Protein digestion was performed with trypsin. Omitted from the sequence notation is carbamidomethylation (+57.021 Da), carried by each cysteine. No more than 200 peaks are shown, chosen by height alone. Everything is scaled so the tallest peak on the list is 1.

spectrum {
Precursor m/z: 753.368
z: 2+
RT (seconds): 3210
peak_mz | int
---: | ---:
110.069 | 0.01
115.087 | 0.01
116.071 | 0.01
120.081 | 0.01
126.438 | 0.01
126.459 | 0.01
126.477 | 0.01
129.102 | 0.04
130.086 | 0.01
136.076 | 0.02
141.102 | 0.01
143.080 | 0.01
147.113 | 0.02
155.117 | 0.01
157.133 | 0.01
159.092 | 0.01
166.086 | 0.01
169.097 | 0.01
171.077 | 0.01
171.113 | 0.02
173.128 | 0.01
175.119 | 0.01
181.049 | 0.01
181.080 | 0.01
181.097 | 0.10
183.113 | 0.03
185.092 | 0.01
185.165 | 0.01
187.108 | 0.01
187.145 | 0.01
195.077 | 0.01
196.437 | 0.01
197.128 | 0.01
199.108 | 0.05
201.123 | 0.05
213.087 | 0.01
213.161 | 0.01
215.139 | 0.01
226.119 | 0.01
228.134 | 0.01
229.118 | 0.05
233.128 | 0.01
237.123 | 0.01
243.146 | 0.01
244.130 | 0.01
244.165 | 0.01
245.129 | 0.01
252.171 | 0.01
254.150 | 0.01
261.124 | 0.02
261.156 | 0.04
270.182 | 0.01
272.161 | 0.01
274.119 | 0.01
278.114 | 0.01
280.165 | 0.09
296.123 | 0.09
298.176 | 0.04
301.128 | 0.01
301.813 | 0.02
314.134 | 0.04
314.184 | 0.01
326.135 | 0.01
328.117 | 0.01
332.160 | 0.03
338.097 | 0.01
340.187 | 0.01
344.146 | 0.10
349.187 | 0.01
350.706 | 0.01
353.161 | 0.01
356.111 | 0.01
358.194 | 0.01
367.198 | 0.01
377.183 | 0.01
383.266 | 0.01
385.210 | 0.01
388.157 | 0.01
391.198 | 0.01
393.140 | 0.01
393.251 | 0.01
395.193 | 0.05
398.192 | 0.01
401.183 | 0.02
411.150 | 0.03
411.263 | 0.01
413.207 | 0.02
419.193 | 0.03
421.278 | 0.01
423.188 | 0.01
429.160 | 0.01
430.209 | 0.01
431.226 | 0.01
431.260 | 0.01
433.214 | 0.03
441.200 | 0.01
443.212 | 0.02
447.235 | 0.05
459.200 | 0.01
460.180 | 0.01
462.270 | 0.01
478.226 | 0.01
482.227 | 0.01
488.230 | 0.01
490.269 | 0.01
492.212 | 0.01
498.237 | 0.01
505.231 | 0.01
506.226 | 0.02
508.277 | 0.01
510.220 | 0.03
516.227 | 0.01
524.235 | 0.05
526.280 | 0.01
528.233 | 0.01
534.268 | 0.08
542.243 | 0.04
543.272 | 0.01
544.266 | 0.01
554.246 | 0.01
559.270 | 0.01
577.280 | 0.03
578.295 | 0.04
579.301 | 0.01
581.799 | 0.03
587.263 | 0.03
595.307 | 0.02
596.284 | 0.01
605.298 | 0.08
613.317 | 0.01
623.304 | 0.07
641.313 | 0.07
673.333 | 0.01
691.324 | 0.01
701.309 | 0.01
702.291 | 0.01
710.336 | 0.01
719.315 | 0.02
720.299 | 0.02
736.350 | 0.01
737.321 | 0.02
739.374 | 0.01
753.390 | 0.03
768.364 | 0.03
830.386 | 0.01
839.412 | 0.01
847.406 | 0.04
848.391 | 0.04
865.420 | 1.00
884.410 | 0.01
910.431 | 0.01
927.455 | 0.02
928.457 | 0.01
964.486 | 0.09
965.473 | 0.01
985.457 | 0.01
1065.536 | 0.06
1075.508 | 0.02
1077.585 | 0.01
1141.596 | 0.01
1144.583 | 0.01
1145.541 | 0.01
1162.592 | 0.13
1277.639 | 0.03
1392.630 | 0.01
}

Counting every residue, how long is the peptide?
13 residues long.

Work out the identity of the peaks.
147.113 = y1, 261.156 = y2, 447.235 = y3, 534.268 = y4, 605.298 = y5, 768.364 = y6, 865.420 = y7, 433.214 = y7(2+), 964.486 = y8, 1065.536 = y9, 1162.592 = y10, 581.799 = y10(2+), 1392.630 = y12, 229.118 = b2, 344.146 = b3, 441.200 = b4, 542.243 = b5, 641.313 = b6, 129.102 = y1-H2O, 130.086 = y1-NH3, 243.146 = y2-H2O, 244.130 = y2-NH3, 430.209 = y3-NH3, 847.406 = y7-H2O, 848.391 = y7-NH3, 1144.583 = y10-H2O, 326.135 = b3-H2O, 423.188 = b4-H2O, 524.235 = b5-H2O, 623.304 = b6-H2O, 201.123 = a2, 613.317 = a6, 171.113 = internal PT-CO, 181.097 = internal PT-H2O, 185.092 = internal DP-CO, 197.128 = internal VP, 199.108 = internal PT, 213.087 = internal DP, 233.128 = internal PY-CO, 261.124 = internal PY, 274.119 = internal SW, 280.165 = internal PTV-H2O, 296.123 = internal DPT-H2O, 298.176 = internal PTV, 301.128 = internal WN, 314.134 = internal DPT, 332.160 = internal PYA, 419.193 = internal PYAS, 429.160 = internal DDPT, 431.226 = internal VPYA, 459.200 = internal ASWN, 719.315 = internal PYASWN, 136.076 = imm Y, 159.092 = imm W

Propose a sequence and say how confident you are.
LDDPTVPYASWNK
Estimated confidence: high
Lower-ranked matches: none close